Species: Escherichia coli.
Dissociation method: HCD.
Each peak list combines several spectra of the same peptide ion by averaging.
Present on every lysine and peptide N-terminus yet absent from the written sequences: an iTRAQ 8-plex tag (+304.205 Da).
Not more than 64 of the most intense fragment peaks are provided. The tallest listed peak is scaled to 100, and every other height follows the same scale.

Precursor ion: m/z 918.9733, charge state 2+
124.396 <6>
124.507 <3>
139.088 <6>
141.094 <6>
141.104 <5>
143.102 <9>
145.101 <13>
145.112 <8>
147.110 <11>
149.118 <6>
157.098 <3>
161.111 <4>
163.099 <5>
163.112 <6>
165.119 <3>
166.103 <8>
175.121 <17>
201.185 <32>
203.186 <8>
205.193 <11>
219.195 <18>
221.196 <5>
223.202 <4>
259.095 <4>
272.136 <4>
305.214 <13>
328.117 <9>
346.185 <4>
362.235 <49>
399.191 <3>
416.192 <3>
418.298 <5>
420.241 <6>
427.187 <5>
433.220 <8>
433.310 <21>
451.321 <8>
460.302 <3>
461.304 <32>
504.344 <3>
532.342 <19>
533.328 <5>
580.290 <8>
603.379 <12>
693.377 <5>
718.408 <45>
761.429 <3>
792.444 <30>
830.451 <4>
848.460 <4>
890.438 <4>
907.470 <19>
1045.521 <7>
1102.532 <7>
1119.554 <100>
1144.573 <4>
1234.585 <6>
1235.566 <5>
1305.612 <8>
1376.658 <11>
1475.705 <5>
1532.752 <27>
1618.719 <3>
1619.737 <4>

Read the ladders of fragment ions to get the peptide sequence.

The precursor at m/z 918.9733 with charge 2+ has a neutral mass of 1835.932 Da.

Start at 19.018 (water plus a proton) and follow the y series from the C-terminus:
y1 175.121: +156.103 = R
y3 346.185: +171.064 = a gap consistent with G + N
y4 433.220: +87.035 = S
y5 580.290: +147.070 = F
y6 693.377: +113.087 = L/I
y7 792.444: +99.067 = V
y8 907.470: +115.026 = D
y10 1119.554: +212.084 = a gap consistent with D + P
y11 1234.585: +115.031 = D
y12 1305.612: +71.027 = A
y13 1376.658: +71.046 = A
Last y ion to whole peptide (MH+): 460.28 = a gap consistent with G + V, after taking off the terminal +304.21

b series | from N-terminus | start H+ (1.007):
b1 362.235: +361.228 = G with the terminal +304.21
b2 461.304: +99.069 = V
b3 532.342: +71.038 = A
b4 603.379: +71.037 = A
b5 718.408: +115.029 = D
b 1045.521: +327.113 = a stretch that the mass alone does not identify
b 1144.573: +99.052 = V

Partial sequence: GVAAD{212.084}DVLFS{171.064}R. I and L are not distinguished.

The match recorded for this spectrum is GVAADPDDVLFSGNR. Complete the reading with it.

212.084 Da is PD, whose residues add up to 212.080.
171.064 Da is GN, whose residues add up to 171.064.
The whole peptide comes to 1835.932 Da, against 1835.932 measured.

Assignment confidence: 0.99
Fragment assignments: y10 1119.55 | b1 362.24 | b5 718.41 | b2 461.30 | y7 792.44 | a2 433.31 | b3 532.34 | y8 907.47 | y1 175.12 | tag ion 305.21 | b4 603.38 | y13 1376.66 | internal DPD 328.12 | y12 1305.61 | y5 580.29 | y4 433.22 | b8 1045.52 | y10-NH3 1102.53 | y11 1234.59 | internal PDDV 427.19 | y6 693.38 | y14 1475.71 | y3 346.19 | b9 1144.57 | y2-NH3 272.14 | y8-NH3 890.44 | y4-NH3 416.19 | a3 504.34